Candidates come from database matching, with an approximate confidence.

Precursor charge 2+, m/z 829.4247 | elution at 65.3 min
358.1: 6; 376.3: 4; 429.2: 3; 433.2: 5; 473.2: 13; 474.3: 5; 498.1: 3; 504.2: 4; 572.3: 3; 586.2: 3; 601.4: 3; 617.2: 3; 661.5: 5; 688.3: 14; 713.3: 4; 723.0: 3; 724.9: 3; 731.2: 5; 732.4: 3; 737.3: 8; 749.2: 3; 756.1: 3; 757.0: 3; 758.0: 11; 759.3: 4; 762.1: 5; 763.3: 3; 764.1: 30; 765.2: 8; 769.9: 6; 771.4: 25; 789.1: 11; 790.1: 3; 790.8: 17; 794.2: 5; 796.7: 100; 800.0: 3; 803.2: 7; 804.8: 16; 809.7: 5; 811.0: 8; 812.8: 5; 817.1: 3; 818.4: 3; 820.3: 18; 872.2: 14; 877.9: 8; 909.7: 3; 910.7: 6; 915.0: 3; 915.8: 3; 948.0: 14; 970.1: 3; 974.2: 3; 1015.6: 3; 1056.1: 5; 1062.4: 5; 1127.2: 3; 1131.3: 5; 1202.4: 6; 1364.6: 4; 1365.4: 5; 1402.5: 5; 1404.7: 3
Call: [TMT6plex]-QAS[Phospho]QMDALAGK[TMT6plex], confident
Mods: a TMT 6/10/11-plex tag on the N-terminus, phosphorylation on S3 and a TMT 6/10/11-plex tag on K11 | Elemental formula: C61[13C]8H119N16[15N]2O24PS | Error: +2.2 ppm | Protein match: Atypical chemokine receptor 1 (Ackr1, Q9QUI6) | Protein positions: 323-333 | Order not fixed by the main ion series: Q1-A2, Q4-M5
Marked peaks: y1 = 376.3, b2 = 429.2, y2 = 433.2, b3-H3PO4 = 498.1, y3 = 504.2, y4 = 617.2, y5 = 688.3, y6 = 803.2, p-H2O^2 = 820.3, b6-H3PO4 = 872.2, y8 = 1062.4, y10-H3PO4 = 1202.4

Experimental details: Material from Mus musculus was analysed. Sample details: strain: Collaborative Cross strains (mixed in multiplex); material: liver; treatment: fasted 6 hours; extract: Fe-NTA phosphopeptide enrichment; multiplexed samples: male and female mice of 58 Collaborative Cross strains plus pooled reference. Protease: trypsin. Fragmentation was done with CID. Low-resolution MS/MS; allow 0.5 m/z on fragment masses.